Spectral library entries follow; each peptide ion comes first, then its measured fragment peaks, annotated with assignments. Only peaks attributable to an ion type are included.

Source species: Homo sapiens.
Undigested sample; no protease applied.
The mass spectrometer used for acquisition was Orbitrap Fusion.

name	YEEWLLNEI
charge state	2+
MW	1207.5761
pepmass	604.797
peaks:
{102.05, 327} "imm. E"
{132.10, 383} "y1+"
{136.08, 909} "imm. Y"
{159.09, 499} "imm. W"
{216.10, 326} "internal NE-CO"
{226.08, 187} "internal NE-H2O"
{228.13, 212} "internal LN"
{243.13, 790} "y2-H2O+"
{244.09, 621} "internal NE"
{259.09, 259} "internal EE"
{265.12, 716} "a2+"
{272.18, 237} "internal WL-CO"
{293.11, 925} "b2+"
{298.12, 160} "internal EW-H2O"
{300.17, 142} "internal WL"
{316.13, 276} "internal EW"
{357.18, 233} "y3-H2O+"
{422.16, 999} "b3+"
{427.16, 135} "internal EEW-H2O"
{429.21, 228} "internal EWL"
{445.17, 253} "internal EEW"
{558.26, 227} "internal EEWL"
{580.24, 125} "a4+"
{608.24, 384} "b4+"
{693.33, 132} "a5+"
{721.32, 449} "b5+"
//
Estimated probability: 0.99

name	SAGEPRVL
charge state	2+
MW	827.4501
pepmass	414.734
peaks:
{102.06, 28} "imm. E"
{129.07, 15} "internal AG"
{131.08, 474} "a2+"
{141.07, 18} "b2-H2O+"
{159.08, 196} "b2+"
{187.07, 50} "internal GE"
{216.10, 68} "b3+"
{242.67, 15} "y4++"
{254.16, 118} "internal PR"
{353.23, 21} "internal PRV"
{370.25, 59} "y3-NH3+"
{387.27, 26} "y3+"
{440.23, 69} "internal GEPR"
{467.30, 114} "y4-NH3+"
{484.33, 999} "y4+"
{595.36, 20} "y5-H2O+"
{613.37, 28} "y5+"
{652.38, 25} "y6-H2O+"
{670.39, 532} "y6+"
{741.43, 60} "y7+"
//
Estimated probability: 0.99

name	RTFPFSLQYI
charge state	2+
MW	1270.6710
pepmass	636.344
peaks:
{101.07, 63} "imm. Q"
{132.10, 96} "y1+"
{136.08, 678} "imm. Y"
{277.16, 65} "y2-H2O+"
{295.17, 217} "y2+"
{359.69, 73} "b6-H2O++"
{368.69, 79} "b6++"
{405.22, 112} "b3+"
{708.38, 101} "a6+"
{718.37, 360} "b6-H2O+"
{736.38, 454} "b6+"
{821.47, 441} "a7+"
{849.46, 390} "b7+"
{949.53, 741} "a8+"
{977.52, 999} "b8+"
{1112.58, 185} "a9+"
{1140.59, 110} "b9+"
//
Estimated probability: 0.99

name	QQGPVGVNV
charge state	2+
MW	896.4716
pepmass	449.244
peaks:
{118.09, 347} "y1+"
{215.10, 773} "y2-NH3+"
{232.13, 574} "y2+"
{239.11, 383} "b2-H2O+"
{240.10, 245} "b2-NH3+"
{254.15, 320} "internal GPV"
{257.13, 225} "b2+"
{296.14, 301} "b3-H2O+"
{297.12, 362} "b3-NH3+"
{314.15, 247} "b3+"
{411.20, 229} "b4+"
{492.26, 314} "b5-H2O+"
{493.24, 374} "b5-NH3+"
{549.28, 999} "b6-H2O+"
{550.26, 685} "b6-NH3+"
{567.29, 564} "b6+"
{648.35, 367} "b7-H2O+"
{763.38, 218} "b8-NH3+"
//
Estimated probability: 0.99